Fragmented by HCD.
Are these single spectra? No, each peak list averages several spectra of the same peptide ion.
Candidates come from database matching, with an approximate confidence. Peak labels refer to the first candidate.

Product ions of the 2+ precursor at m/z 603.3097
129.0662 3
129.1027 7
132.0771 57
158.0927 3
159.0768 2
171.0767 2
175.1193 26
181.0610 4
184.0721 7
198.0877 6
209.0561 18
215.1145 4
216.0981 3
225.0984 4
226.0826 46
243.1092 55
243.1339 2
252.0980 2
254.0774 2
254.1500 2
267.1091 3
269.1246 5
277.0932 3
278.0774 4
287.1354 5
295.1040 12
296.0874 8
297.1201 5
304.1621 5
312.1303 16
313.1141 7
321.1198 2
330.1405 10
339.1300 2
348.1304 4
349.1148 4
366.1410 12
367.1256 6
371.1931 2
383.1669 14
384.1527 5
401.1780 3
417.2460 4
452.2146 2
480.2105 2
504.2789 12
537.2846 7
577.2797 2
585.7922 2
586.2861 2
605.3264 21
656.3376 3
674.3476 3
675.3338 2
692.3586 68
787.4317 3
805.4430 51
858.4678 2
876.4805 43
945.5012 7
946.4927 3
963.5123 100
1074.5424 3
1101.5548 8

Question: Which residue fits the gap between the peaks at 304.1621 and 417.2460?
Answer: They sit 113.0839 apart, and that matches leucine or isoleucine (L/I) (residue mass 113.0841).

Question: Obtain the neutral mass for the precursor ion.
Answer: The expression (m/z − 1.00728) × 2 evaluates to 1204.605 Da.

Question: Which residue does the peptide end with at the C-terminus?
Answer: R = arginine.

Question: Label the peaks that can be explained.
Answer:
m/z 175.1193: y_1 +R
m/z 304.1621: y_2 +E
m/z 417.2460: y_3 +I
m/z 504.2789: y_4 +S
m/z 605.3264: y_5 +T
m/z 692.3586: y_6 +S
m/z 805.4430: y_7 +L
m/z 876.4805: y_8 +A
m/z 963.5123: y_9 +S
m/z 243.1092: b_2 +NQ
m/z 330.1405: b_3 +S
m/z 401.1780: b_4 +A
m/z 158.0927: y_1-17
m/z 287.1354: y_2-17
m/z 674.3476: y_6-18
m/z 675.3338: y_6-17
m/z 787.4317: y_7-18
m/z 858.4678: y_8-18
m/z 945.5012: y_9-18
m/z 946.4927: y_9-17
m/z 1074.5424: y_10-17
m/z 537.2846: y_10-18(2+)
m/z 225.0984: b_2-18
m/z 226.0826: b_2-17
m/z 312.1303: b_3-18
m/z 313.1141: b_3-17
m/z 383.1669: b_4-18
m/z 384.1527: b_4-17
m/z 215.1145: a_2
m/z 159.0768: SA internal
m/z 198.0877: QS-18 internal
m/z 216.0981: QS internal
m/z 243.1339: IE internal

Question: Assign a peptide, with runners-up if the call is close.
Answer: NQSALSTSIER, probability 0.99

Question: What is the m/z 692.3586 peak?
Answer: The peak at m/z 692.3586 belongs to y_6, i.e. the last 6 residues (STSIER), charge 1+.

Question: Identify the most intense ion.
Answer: m/z 963.5123 represents y_9, namely the last 9 residues (SALSTSIER), charge 1+.

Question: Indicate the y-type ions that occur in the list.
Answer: y1, y2, y3, y4, y5, y6, y7, y8 and y9.

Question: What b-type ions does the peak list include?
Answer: b2, b3 and b4.